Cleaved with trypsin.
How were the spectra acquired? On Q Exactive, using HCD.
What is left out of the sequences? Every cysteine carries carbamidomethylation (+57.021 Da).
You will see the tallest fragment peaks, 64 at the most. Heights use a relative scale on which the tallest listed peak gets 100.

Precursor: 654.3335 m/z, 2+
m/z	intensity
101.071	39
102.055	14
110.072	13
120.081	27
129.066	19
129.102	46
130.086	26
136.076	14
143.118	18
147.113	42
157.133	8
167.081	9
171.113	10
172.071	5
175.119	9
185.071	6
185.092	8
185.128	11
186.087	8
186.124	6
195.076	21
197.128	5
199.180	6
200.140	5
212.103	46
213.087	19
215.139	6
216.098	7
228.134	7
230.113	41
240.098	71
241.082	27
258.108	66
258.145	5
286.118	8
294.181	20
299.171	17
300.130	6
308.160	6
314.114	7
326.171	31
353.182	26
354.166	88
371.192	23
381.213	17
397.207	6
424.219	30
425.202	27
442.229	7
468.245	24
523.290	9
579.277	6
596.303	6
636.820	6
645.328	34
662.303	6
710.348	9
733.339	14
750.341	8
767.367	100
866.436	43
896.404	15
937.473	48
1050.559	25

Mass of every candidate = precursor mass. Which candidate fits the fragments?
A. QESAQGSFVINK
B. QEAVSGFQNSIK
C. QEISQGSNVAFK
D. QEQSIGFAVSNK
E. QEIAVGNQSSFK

Option E, QEIAVGNQSSFK. Matching b and y ions: 3 for A, 4 for B, 6 for C, 3 for D and 13 for E.

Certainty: near certain, 99%
Ions assigned: 101.07 -> a1, 102.06 -> E immonium, 120.08 -> F immonium, 129.10 -> y1-H2O, 130.09 -> y1-NH3, 143.12 -> int AV-CO, 147.11 -> y1, 157.13 -> int IA-CO, 171.11 -> int AV, 172.07 -> int GN, 185.13 -> int IA, 216.10 -> int QS, 228.13 -> int AVG, 230.11 -> a2, 240.10 -> b2-H2O, 241.08 -> b2-NH3, 258.11 -> b2, 294.18 -> y2, 300.13 -> int GNQ, 353.18 -> b3-H2O, 354.17 -> b3-NH3, 371.19 -> b3, 381.21 -> y3, 424.22 -> b4-H2O, 425.20 -> b4-NH3, 442.23 -> b4, 468.25 -> y4, 523.29 -> b5-H2O, 579.28 -> y5-NH3, 596.30 -> y5, 645.33 -> prec-H2O++, 710.35 -> y6, 750.34 -> y7-NH3, 767.37 -> y7, 866.44 -> y8, 937.47 -> y9, 1050.56 -> y10